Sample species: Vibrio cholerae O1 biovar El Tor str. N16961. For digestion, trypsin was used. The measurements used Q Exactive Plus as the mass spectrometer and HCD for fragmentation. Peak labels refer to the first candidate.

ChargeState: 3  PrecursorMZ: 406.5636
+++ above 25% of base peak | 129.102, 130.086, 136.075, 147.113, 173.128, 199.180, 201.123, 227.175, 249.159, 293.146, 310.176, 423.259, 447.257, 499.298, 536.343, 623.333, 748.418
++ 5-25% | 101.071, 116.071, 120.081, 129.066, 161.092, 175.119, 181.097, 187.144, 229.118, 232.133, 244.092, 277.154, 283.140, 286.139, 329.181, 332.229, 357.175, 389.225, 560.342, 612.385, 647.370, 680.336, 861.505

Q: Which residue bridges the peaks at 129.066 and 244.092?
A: Here the gap is 115.026, a match for aspartate (D) with its residue mass of 115.027.

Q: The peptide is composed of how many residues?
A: Length: 12 residues.

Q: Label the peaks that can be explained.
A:
y1-H2O 129.102
y1 147.113
y7 748.418
y4 447.257
y1-NH3 130.086
b3 244.092
y6 647.370
y3 332.229
y8 861.505
b2 129.066
y5 560.342
a2 101.071
a4 329.181
int. GDI 286.139
b4 357.175

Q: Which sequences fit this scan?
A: AGDIITSLN(+0.98)GKK (0.99)

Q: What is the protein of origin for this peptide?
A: peptidase Do (VC_0566, Q9KUF5), residues 311 to 322.